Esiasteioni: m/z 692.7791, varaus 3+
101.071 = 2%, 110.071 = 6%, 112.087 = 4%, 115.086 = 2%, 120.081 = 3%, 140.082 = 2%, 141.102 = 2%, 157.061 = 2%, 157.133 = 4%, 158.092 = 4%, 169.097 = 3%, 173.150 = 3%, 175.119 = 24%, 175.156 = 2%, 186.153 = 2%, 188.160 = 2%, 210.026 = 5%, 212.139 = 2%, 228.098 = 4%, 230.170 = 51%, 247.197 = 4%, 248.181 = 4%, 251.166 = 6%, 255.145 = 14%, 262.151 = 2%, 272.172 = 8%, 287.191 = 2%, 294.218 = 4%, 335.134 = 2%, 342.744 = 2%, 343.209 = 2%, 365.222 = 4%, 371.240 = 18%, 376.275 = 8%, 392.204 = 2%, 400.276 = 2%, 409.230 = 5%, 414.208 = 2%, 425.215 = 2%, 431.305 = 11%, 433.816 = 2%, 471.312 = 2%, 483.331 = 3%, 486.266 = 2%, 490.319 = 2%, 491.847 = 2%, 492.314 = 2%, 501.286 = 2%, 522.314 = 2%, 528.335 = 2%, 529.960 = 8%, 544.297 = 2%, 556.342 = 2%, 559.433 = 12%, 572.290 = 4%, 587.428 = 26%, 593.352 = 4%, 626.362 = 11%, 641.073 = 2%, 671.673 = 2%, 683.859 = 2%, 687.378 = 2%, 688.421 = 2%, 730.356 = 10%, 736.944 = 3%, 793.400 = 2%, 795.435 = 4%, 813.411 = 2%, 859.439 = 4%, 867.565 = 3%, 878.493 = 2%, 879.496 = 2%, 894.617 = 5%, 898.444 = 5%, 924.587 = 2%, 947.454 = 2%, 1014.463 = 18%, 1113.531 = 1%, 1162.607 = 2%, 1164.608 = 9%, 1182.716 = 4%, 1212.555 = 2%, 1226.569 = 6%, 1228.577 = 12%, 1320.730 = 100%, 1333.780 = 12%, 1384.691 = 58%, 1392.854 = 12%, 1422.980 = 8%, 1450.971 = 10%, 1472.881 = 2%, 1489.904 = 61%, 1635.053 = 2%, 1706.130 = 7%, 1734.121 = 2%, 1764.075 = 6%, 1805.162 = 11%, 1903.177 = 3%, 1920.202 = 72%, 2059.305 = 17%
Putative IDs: {"[TMT6plex]-K[TMT6plex]PPLAQK[TMT6plex]PSVAPR": 0.99}
Modified residues: a TMT 6/10/11-plex tag on the N-terminus, a TMT 6/10/11-plex tag on K1 and a TMT 6/10/11-plex tag on K7 | Precursor error: -1.6 ppm | Explained intensity: 37% | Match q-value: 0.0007 | From protein: Huntingtin-interacting protein 1-related protein (HIP1R, O75146) | Location: 1037-1049 | Observed mass: 2075.315 Da
Assigned peaks: y1 = 175.119, y2 = 272.172, y3 = 343.209, y6 = 626.362, y7 2+ = 492.314, y8 2+ = 556.342, y9 = 1182.716, y11 = 1392.854, y12 = 1489.904, b1 = 587.428, b1 2+ = 294.218, b2 2+ = 342.744, b4 = 894.617, b5 2+ = 483.331, b7 = 1450.971, b9 = 1635.053, b10 = 1734.121, b10 2+ = 867.565, b11 = 1805.162, y1-NH3 = 158.092, y2-NH3 = 255.145, y11-NH3 2+ = 688.421, y12-NH3 = 1472.881, y12-NH3 2+ = 736.944, a1 = 559.433, a7 = 1422.980, a10 = 1706.130, imm Q = 101.071, imm R-NH3 = 112.087, whole tag = 230.170

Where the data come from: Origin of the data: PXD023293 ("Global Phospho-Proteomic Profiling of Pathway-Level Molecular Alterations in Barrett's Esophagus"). Organism of origin: Homo sapiens. The protease used was trypsin. Data acquired on Q Exactive HF-X. Charge deconvolution was applied to those fragments whose charge was readable.